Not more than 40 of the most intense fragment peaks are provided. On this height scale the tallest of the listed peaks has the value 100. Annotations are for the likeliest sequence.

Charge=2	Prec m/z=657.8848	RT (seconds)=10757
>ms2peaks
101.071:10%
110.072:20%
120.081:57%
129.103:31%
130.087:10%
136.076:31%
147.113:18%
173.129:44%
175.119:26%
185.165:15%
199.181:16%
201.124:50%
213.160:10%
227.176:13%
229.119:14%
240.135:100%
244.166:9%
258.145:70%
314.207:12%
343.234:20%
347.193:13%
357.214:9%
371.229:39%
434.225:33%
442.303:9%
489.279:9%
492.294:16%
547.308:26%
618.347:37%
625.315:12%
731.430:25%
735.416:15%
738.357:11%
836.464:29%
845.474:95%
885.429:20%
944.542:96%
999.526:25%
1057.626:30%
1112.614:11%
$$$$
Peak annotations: 147.113 y1; 347.193 y3; 434.225 y4; 547.308 y5; 618.347 y6; 731.430 y7; 845.474 y8; 944.542 y9; 1057.626 y10; 258.145 b3; 371.229 b4; 129.103 y1-H2O; 130.087 y1-NH3; 357.214 y7-H2O 2+; 240.135 b3-H2O; 343.234 a4; 173.129 int. SL-CO; 185.165 int. LV-CO; 199.181 int. LL-CO; 201.124 int. SL; 213.160 int. LV; 227.176 int. LL; 314.207 int. SLL
Peptide candidates:
1. GSLLVNLALSAEK (prob. 99%)
Modifications: none | Molecular formula: C58H103N15O19 | Matched intensity: 71% | Bonds covered: 9 of 12 | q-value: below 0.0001 | Source protein: Protein unc-13 homolog 4B (stac, Q9VBY8) | Residues: 327-339

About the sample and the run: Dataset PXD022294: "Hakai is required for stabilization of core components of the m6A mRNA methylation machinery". Organism of origin: Drosophila melanogaster. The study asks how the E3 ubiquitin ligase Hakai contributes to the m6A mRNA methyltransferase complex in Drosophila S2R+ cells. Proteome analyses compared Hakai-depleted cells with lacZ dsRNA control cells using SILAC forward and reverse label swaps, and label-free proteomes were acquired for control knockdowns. S2R+ cells depleted by dsRNA over 6 days, MG132 for 6 h before RIPA lysis; SILAC heavy/light lysates mixed 1:1, in-gel trypsin digestion, C18 StageTips; LC-MS/MS on Q Exactive Plus, MaxQuant quantification. The sample was digested using trypsin. Instrument used: Q Exactive Plus. Fragmentation used: HCD.